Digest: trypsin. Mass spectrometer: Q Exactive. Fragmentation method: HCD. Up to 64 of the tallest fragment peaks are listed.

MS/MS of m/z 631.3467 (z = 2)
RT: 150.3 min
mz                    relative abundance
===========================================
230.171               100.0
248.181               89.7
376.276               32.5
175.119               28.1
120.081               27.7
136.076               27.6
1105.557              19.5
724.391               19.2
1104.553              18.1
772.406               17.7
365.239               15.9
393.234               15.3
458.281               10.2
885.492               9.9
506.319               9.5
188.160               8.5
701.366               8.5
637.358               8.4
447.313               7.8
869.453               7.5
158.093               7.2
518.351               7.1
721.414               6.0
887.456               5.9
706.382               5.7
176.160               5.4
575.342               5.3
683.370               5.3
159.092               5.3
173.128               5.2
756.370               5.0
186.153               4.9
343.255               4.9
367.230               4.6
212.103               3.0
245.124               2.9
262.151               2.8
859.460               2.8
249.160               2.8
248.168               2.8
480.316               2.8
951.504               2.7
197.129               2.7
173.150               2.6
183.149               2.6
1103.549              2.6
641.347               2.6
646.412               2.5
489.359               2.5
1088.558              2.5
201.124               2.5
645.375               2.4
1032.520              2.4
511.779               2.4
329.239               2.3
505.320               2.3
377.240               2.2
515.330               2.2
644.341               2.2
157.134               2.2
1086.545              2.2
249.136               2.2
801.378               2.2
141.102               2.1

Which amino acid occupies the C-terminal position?
Arginine (R).

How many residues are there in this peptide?
8 residues in total.

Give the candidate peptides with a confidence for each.
  [+229.1629]-YIMSYISR, probability 0.99

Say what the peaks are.
175.119 y1, 262.151 y2, 756.370 y6, 869.453 y7, 393.234 b1, 506.319 b2, 637.358 b3, 724.391 b4, 887.456 b5, 158.093 y1-NH3, 245.124 y2-NH3, 706.382 b4-H2O, 365.239 a1, 859.460 a5, 136.076 imm Y, 230.171 cleaved tag
Probably mixed in: [+229.1629]-DEAVGALHLIQAAK[+229.1629], charge 3, m/z 632.04; its peaks: 376.276 y1, 447.313 y2, 518.351 y3, 646.412 y4, 701.366 b5, 772.406 b6, 885.492 b7